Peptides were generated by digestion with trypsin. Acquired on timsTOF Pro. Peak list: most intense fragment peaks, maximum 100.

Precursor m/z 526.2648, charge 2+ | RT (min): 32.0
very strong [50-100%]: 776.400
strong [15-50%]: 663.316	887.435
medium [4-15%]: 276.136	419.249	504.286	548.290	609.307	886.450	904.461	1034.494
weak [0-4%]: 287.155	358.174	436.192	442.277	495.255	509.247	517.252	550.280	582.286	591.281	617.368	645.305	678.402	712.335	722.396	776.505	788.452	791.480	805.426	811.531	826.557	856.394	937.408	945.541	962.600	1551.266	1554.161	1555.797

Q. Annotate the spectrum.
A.
b2	276.136
y3	419.249
y4	548.290
y5-H2O	645.305
y5	663.316
y6	776.400
y7-H2O	886.450
y7-NH3	887.435
y7	904.461

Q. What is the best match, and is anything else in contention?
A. FQLDELMR (99%)

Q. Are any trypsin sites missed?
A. No site was missed.

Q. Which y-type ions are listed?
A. y3, y4, y5, y6 and y7.

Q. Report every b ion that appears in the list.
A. b2.